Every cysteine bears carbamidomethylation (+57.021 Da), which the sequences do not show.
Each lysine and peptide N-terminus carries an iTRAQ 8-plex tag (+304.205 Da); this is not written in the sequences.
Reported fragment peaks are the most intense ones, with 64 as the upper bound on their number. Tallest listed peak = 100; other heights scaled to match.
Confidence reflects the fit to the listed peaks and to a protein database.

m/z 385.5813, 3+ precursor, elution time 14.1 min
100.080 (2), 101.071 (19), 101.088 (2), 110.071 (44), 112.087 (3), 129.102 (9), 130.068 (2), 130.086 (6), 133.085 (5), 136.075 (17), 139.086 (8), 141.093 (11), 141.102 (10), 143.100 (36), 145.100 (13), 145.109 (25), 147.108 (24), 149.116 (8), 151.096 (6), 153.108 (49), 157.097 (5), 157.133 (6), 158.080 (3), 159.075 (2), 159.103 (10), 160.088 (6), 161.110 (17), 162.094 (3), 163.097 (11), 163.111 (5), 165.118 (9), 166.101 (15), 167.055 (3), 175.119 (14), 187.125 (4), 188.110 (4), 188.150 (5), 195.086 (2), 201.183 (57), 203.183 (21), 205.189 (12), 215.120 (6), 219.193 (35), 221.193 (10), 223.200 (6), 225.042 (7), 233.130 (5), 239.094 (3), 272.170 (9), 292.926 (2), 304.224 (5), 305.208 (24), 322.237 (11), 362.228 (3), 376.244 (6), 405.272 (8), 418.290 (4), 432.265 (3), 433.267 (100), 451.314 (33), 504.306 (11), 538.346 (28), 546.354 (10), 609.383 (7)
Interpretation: QLAIHLR, 80% / other, 20%
Peak assignments:
433.267 b1
110.071 imm(H)
538.346 y4
101.071 imm(Q)
175.119 y1
546.354 b2
405.272 a1
609.383 y5
112.087 imm(R-NH3)

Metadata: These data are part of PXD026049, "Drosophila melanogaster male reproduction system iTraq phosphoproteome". The sample comes from Drosophila melanogaster. The study asks how Wolbachia (wMel) infection changes the phosphoproteome of the male reproductive system of Drosophila melanogaster, in relation to spermatogenesis. Male reproductive systems from Wolbachia-infected flies and uninfected (Wolbachia-free) flies were compared in three biological replicates each using iTRAQ labelling and phosphopeptide enrichment. Conditions of this sample: material: male reproductive system (testis, accessory gland, ejaculatory duct, ejaculatory bulb); extract: TiO2 phosphopeptide enrichment; mixed conditions: Wolbachia wMel-infected and uninfected males, 3 replicates each. The sample was digested using trypsin. The instrument was Q Exactive HF, and the fragmentation method was HCD.